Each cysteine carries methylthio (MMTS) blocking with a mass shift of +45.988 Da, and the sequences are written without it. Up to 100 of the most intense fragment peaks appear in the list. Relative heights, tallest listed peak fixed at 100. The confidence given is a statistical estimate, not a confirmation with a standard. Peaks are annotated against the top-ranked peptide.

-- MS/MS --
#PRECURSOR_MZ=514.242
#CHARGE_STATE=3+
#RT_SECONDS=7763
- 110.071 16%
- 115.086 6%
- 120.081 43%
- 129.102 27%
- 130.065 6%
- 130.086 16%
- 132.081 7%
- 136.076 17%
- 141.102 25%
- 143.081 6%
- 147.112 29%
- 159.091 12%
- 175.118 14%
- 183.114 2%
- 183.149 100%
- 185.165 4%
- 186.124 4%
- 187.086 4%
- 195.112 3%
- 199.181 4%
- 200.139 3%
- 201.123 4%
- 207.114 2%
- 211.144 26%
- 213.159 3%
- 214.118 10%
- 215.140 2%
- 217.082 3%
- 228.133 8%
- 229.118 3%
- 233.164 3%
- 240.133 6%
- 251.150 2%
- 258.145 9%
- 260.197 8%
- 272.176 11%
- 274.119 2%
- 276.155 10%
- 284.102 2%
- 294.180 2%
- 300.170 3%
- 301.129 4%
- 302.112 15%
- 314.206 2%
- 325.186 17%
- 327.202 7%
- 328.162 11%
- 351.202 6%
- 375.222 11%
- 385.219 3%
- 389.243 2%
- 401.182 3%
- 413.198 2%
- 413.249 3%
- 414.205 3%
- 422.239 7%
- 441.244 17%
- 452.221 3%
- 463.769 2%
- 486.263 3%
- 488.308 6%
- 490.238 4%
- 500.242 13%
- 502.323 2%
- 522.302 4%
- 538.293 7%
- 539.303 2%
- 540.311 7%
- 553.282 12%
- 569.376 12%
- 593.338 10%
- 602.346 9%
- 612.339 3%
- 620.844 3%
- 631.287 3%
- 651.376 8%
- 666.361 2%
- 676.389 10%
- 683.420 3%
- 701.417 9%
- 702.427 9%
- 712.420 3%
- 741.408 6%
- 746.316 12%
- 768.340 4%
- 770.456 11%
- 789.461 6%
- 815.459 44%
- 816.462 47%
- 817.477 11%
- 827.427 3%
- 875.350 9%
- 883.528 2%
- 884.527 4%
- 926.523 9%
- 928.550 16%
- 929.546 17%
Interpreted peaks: 120.08: imm. F; 129.10: y1-H2O; 130.09: y1-NH3; 147.11: y1; 294.18: y2; 351.20: y3; 385.22: b3; 422.24: y4; 500.24: b4; 553.28: y5; 631.29: b5; 666.36: y6; 746.32: b6; 875.35: b7
Match: RIDDMDELMAGFK
Posterior probability: 99%
Modifications: none | Formula: C65H105N17O22S2 | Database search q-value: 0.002

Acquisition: Source organism: Saccharomyces cerevisiae. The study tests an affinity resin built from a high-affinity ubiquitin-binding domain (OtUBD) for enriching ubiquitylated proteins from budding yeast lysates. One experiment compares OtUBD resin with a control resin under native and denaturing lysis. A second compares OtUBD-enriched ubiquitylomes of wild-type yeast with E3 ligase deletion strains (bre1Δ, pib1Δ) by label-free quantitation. Protease: trypsin. The experiment used Q Exactive as its mass spectrometer.